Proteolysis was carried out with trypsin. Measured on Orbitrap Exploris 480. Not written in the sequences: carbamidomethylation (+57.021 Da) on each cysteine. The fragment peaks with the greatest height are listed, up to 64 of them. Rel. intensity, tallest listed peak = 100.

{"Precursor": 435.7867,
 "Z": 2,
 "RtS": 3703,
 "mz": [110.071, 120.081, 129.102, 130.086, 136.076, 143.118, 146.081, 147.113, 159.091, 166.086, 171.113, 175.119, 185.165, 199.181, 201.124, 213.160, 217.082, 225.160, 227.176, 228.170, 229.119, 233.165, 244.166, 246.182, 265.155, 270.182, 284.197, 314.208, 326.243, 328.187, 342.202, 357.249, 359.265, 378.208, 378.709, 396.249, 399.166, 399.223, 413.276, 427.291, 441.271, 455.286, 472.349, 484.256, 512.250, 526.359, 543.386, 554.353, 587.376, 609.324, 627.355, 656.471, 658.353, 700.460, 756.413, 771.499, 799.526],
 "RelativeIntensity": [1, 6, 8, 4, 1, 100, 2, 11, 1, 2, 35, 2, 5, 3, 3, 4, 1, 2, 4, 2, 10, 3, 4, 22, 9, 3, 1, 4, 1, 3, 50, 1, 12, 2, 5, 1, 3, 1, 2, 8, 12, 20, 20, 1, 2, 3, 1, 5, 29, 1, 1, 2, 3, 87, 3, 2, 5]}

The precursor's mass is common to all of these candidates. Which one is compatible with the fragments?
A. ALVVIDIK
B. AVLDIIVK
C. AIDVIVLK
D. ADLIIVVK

Answer: B
b and y ions with a match: 4 for A, 10 for B, 5 for C and 3 for D.

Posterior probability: 99%
Peak labels:
y(1)	147.11
y(2)	246.18
y(3)	359.27
y(4)	472.35
y(5)	587.38
y(6)	700.46
y(7)	799.53
b(2)	171.11
b(3)	284.20
b(4)	399.22
y(1)-H2O	129.10
y(1)-NH3	130.09
y(2)-H2O	228.17
a(2)	143.12
int VL-CO	185.17
int II-CO	199.18
int LD-CO	201.12
int VL	213.16
int II	227.18
int LD	229.12
int IIV	326.24
int VLD	328.19
int LDI	342.20
int VLDI	441.27
int LDII	455.29